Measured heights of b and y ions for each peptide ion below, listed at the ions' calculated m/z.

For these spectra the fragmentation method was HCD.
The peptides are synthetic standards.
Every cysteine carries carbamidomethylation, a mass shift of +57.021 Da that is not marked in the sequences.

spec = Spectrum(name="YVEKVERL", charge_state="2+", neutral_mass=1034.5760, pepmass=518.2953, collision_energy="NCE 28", mz_values=[263.139, 288.203, 322.708, 387.229, 392.182, 417.246, 436.764, 452.748, 516.314, 520.277, 619.345, 644.409, 748.388, 773.452, 872.520], intensity_values=[36, 5, 5, 27, 8, 12, 30, 8, 38, 2, 4, 37, 2, 100, 8], assignment=["b2", "y2", "y5++", "y6++", "b3", "y3", "y7++", "b7++", "y4", "b4", "b5", "y5", "b6", "y6", "y7"])

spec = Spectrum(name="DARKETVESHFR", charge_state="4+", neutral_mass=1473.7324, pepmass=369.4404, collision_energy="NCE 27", mz_values=[175.119, 187.071, 230.127, 273.643, 292.484, 300.659, 322.187, 338.164, 343.172, 351.182, 378.196, 385.191, 387.698, 400.717, 430.230, 438.222, 453.909, 459.246, 465.238, 471.267, 502.743, 508.754, 546.278, 600.310, 675.321, 701.358, 774.389], intensity_values=[25, 5, 34, 59, 5, 30, 100, 32, 20, 11, 5, 7, 36, 5, 25, 34, 27, 30, 5, 23, 2, 5, 45, 7, 66, 2, 7], assignment=["y1", "b2", "y3++", "y4++", "y7+++", "b5++", "y2", "y5++", "b3", "b6++", "y9+++", "b10+++", "y6++", "b7++", "y10+++", "y7++", "y11+++", "y3", "b8++", "b4", "y8++", "b9++", "y4", "b5", "y5", "b6", "y6"])

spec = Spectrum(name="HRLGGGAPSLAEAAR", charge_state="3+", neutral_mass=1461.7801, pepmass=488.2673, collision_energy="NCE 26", mz_values=[175.119, 246.156, 259.140, 289.662, 294.167, 315.682, 317.193, 325.180, 373.706, 407.725, 417.222, 443.243, 446.236, 473.764, 509.283, 517.273, 573.804, 578.316, 630.357, 649.353, 717.389, 814.442, 833.438, 946.522], intensity_values=[4, 3, 3, 5, 3, 4, 13, 40, 15, 100, 39, 1, 29, 21, 13, 59, 4, 5, 17, 57, 21, 12, 7, 1], assignment=["y1", "y2", "y5++", "b6++", "b2", "y6++", "y3", "b7++", "b8++", "y8++", "b9++", "y9++", "y4", "b10++", "b11++", "y5", "b12++", "b6", "y6", "b7", "y7", "y8", "b9", "b10"])

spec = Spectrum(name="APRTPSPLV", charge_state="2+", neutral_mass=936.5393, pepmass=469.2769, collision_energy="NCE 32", mz_values=[118.086, 169.097, 231.170, 262.153, 305.669, 325.198, 328.223, 354.195, 410.737, 426.246, 523.299, 610.331, 707.383, 769.457, 820.468, 866.509], intensity_values=[15, 3, 5, 2, 11, 3, 14, 54, 6, 5, 2, 100, 1, 3, 30, 2], assignment=["y1", "b2", "y2", "b5++", "b6++", "b3", "y3", "b7++", "b8++", "b4", "b5", "b6", "b7", "y7", "b8", "y8"])

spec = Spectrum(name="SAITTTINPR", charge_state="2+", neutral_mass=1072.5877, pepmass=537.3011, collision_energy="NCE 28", mz_values=[159.076, 175.119, 272.160, 351.201, 373.208, 386.215, 401.725, 458.267, 499.299, 600.346, 701.394, 802.430, 915.526], intensity_values=[13, 1, 20, 1, 13, 12, 3, 5, 18, 34, 58, 100, 12], assignment=["b2", "y1", "b3", "y6++", "b4", "y3", "y7++", "y8++", "y4", "y5", "y6", "b8", "y8"])

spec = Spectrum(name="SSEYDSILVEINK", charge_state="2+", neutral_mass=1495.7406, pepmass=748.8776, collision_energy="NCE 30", mz_values=[147.113, 175.071, 261.156, 304.114, 374.240, 467.177, 503.282, 582.204, 602.351, 669.236, 715.435, 782.320, 828.519, 895.404, 915.551, 1030.578, 1193.641, 1322.684], intensity_values=[11, 33, 60, 51, 46, 10, 92, 14, 58, 6, 100, 5, 31, 6, 54, 78, 58, 14], assignment=["y1", "b2", "y2", "b3", "y3", "b4", "y4", "b5", "y5", "b6", "y6", "b7", "y7", "b8", "y8", "y9", "y10", "y11"])

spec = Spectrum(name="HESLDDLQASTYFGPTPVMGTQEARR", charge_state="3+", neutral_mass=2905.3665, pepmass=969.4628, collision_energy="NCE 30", mz_values=[175.119, 266.154, 267.109, 354.141, 402.257, 467.225, 474.738, 572.798, 582.252, 697.279, 700.359, 773.893, 810.363, 855.425, 905.949, 938.421, 949.465, 984.983, 1009.458, 1049.013, 1105.555, 1144.589, 1163.068, 1220.582, 1277.124, 1320.640, 1385.161, 1399.711], intensity_values=[12, 6, 100, 14, 4, 6, 2, 10, 14, 16, 18, 10, 10, 8, 6, 12, 18, 27, 2, 20, 37, 2, 29, 20, 18, 98, 41, 2], assignment=["y1", "y4++", "b2", "b3", "y3", "b4", "y8++", "y10++", "b5", "b6", "y13++", "y14++", "b7", "y15++", "y16++", "b8", "y17++", "y18++", "b9", "y19++", "y20++", "y10", "y21++", "y22++", "y23++", "y24++", "y25++", "y13"])

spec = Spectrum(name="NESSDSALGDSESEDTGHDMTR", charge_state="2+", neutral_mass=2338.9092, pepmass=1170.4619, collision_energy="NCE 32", mz_values=[175.119, 244.093, 276.167, 331.125, 407.207, 522.234, 533.184, 620.216, 659.293, 682.773, 691.253, 716.314, 740.286, 768.797, 804.337, 817.362, 825.339, 860.858, 861.358, 904.374, 932.389, 961.887, 976.385, 1005.403, 1048.919, 1061.432, 1148.464, 1277.506, 1364.538, 1479.565, 1536.587, 1649.671, 1720.708, 1807.740, 1922.767], intensity_values=[13, 42, 11, 13, 43, 26, 10, 10, 14, 3, 15, 31, 3, 10, 9, 76, 16, 5, 7, 14, 30, 5, 4, 6, 10, 14, 44, 16, 54, 20, 100, 40, 16, 11, 2], assignment=["y1", "b2", "y2", "b3", "y3", "y4", "b5", "b6", "y5", "y12++", "b7", "y6", "y13++", "y14++", "b8", "y7", "y15++", "y16++", "b9", "y17++", "y8", "y18++", "b10", "y19++", "y20++", "y9", "y10", "y11", "y12", "y13", "y14", "y15", "y16", "y17", "y18"])

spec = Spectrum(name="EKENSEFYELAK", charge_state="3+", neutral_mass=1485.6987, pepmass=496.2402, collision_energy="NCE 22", mz_values=[147.113, 218.150, 294.635, 312.174, 331.234, 359.156, 385.708, 432.690, 450.229, 460.277, 493.745, 501.230, 578.743, 588.262, 623.340, 679.335, 717.305, 770.408, 864.373, 899.451], intensity_values=[7, 10, 2, 21, 15, 12, 48, 3, 1, 37, 3, 4, 1, 5, 91, 3, 16, 100, 5, 6], assignment=["y1", "y2", "b5++", "y5++", "y3", "b6++", "y6++", "b7++", "y7++", "y4", "y8++", "b4", "b9++", "b5", "y5", "y11++", "b6", "y6", "b7", "y7"])

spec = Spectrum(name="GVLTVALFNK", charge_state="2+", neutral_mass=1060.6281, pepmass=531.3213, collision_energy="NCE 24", mz_values=[147.113, 157.097, 261.156, 270.181, 371.229, 408.224, 453.276, 470.297, 521.308, 592.345, 691.414, 792.461, 905.545], intensity_values=[7, 5, 6, 24, 17, 7, 21, 13, 7, 100, 47, 49, 20], assignment=["y1", "b2", "y2", "b3", "b4", "y3", "y8++", "b5", "y4", "y5", "y6", "y7", "y8"])

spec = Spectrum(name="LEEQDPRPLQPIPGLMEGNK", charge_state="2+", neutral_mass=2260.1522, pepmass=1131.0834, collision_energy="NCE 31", mz_values=[147.113, 243.134, 261.156, 318.177, 372.177, 447.220, 578.260, 615.262, 691.344, 748.366, 823.956, 845.419, 868.416, 965.469, 1010.020, 1055.555, 1078.553, 1206.611, 1393.751, 1416.748, 1646.905, 1683.906, 1814.947, 1943.990], intensity_values=[3, 5, 4, 16, 1, 11, 9, 9, 3, 3, 100, 54, 5, 1, 3, 9, 2, 12, 4, 27, 9, 2, 3, 2], assignment=["y1", "b2", "y2", "y3", "b3", "y4", "y5", "b5", "y6", "y7", "y15++", "y8", "b7", "b8", "y18++", "y10", "b9", "b10", "y13", "b12", "y15", "b15", "b16", "b17"])

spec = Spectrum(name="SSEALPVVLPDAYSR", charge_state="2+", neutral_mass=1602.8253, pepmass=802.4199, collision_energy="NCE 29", mz_values=[175.071, 175.119, 304.114, 375.151, 425.214, 488.235, 496.251, 558.806, 615.348, 708.331, 821.415, 920.484, 1019.552, 1116.605, 1229.689, 1300.726], intensity_values=[4, 2, 9, 29, 1, 9, 6, 5, 1, 17, 10, 10, 3, 100, 3, 1], assignment=["b2", "y1", "b3", "b4", "y3", "b5", "y4", "y10++", "y11++", "y6", "y7", "y8", "y9", "y10", "y11", "y12"])

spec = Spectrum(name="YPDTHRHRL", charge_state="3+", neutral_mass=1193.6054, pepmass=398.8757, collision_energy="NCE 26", mz_values=[410.238, 467.752, 516.278], intensity_values=[15, 19, 100], assignment=["y6++", "y7++", "y8++"])

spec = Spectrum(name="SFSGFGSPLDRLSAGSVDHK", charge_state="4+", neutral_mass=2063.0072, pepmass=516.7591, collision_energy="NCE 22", mz_values=[147.113, 235.108, 284.172, 321.664, 322.140, 465.584, 494.595, 498.267, 513.602, 535.291, 562.625, 581.632, 585.299, 592.805, 610.643, 642.321, 649.347, 697.873, 713.358, 741.389, 769.900, 800.390, 843.434], intensity_values=[3, 34, 6, 2, 6, 25, 5, 8, 14, 2, 17, 19, 2, 5, 100, 5, 5, 52, 3, 8, 33, 3, 5], assignment=["y1", "b2", "y2", "y6++", "b3", "y13+++", "y14+++", "y4", "y15+++", "y10++", "y16+++", "y17+++", "y5", "y11++", "y18+++", "y6", "y12++", "y13++", "y7", "y14++", "y15++", "y8", "y16++"])